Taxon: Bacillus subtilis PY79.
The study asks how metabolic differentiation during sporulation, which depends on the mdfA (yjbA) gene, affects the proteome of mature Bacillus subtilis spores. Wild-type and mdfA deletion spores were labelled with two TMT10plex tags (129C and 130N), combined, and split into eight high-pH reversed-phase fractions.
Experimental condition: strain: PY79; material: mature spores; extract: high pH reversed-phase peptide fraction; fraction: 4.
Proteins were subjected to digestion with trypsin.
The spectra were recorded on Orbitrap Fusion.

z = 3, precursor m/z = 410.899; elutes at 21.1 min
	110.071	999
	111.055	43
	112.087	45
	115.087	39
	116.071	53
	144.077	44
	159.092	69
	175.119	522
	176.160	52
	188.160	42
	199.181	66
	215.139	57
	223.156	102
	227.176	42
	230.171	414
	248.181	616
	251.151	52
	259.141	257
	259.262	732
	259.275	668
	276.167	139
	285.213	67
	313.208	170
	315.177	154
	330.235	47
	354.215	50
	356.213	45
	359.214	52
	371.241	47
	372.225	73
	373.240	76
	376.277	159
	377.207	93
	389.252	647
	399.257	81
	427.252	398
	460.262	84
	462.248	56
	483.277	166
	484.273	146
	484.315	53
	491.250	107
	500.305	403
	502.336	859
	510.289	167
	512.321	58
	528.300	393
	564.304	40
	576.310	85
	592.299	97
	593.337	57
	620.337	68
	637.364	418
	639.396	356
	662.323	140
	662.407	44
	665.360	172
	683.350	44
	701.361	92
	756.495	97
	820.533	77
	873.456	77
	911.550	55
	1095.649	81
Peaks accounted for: imm(H) (110.071) | y4 (502.336) | y3 (389.252) | y1 (175.119) | whole tag (230.171) | b2-CH4SO (427.252) | b3-CH4SO (528.300) | y5 (639.396) | y2-NH3 (259.141) | b4-CH4SO (665.360) | y2 (276.167) | b2 (491.250) | b3 (592.299) | b1 (377.207) | y3-NH3 (372.225) | y3-H2O (371.241) | imm(R-NH3) (112.087) | a3 (564.304)
First choice: [+229.1629]-M[+15.9949]NTHILTR
Probability: 99%
Mods: a TMT 6/10/11-plex tag on the N-terminus and oxidation on M1
Backbone bonds with an ion: 7 of 7
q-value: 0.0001
Source protein: tRNA(Met) cytidine acetate ligase (tmcAL, O34513)
Position in protein: 310-317